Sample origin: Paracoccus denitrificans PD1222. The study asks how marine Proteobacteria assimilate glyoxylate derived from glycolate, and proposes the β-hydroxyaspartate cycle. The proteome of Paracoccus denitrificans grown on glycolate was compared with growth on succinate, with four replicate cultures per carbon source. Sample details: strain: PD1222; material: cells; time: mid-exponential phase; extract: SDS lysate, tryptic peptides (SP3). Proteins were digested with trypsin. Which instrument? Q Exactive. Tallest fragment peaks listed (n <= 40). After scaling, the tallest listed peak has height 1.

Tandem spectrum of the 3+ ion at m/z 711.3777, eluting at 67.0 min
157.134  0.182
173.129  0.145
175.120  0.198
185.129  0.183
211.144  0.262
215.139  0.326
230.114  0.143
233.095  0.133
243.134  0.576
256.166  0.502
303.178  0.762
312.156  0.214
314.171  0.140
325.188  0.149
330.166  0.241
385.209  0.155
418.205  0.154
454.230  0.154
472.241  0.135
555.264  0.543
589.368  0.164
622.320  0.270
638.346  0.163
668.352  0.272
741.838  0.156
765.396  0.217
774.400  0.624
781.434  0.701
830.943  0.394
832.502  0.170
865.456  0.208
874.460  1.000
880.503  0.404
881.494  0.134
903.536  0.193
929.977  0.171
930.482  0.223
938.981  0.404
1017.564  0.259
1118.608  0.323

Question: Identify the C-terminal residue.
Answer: Arginine, R.

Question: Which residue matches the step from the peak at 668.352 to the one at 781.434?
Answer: With a residue mass of 113.084, leucine or isoleucine (L/I) matches the gap of 113.082.

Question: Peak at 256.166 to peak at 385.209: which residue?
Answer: The separation is 129.043, consistent with glutamate (E) at residue mass 129.043.

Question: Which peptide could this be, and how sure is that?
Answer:
* AALESLEGSGVTHVLIHDGAR	very high, 99%

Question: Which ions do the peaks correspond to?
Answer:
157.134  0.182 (internal AL-28)
173.129  0.145 (unassigned)
175.120  0.198 (y1)
185.129  0.183 (internal AL)
211.144  0.262 (unassigned)
215.139  0.326 (internal LE-28)
230.114  0.143 (unassigned)
233.095  0.133 (unassigned)
243.134  0.576 (internal LE)
256.166  0.502 (b3)
303.178  0.762 (y3)
312.156  0.214 (internal LES-18)
314.171  0.140 (internal ALE)
325.188  0.149 (unassigned)
330.166  0.241 (internal LES)
385.209  0.155 (b4)
418.205  0.154 (y4)
454.230  0.154 (b5-18)
472.241  0.135 (b5)
555.264  0.543 (y5)
589.368  0.164 (unassigned)
622.320  0.270 (unassigned)
638.346  0.163 (unassigned)
668.352  0.272 (y6)
741.838  0.156 (unassigned)
765.396  0.217 (y15-18(2+))
774.400  0.624 (y15(2+))
781.434  0.701 (y7)
830.943  0.394 (y16(2+))
832.502  0.170 (unassigned)
865.456  0.208 (y17-18(2+))
874.460  1.000 (y17(2+))
880.503  0.404 (y8)
881.494  0.134 (unassigned)
903.536  0.193 (unassigned)
929.977  0.171 (y18-18(2+))
930.482  0.223 (y18-18(2+) iso1)
938.981  0.404 (y18(2+))
1017.564  0.259 (y9)
1118.608  0.323 (y10)

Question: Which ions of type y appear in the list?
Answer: y1, y3, y4, y5, y6, y7, y8, y9, y10, y15, y16, y17 and y18.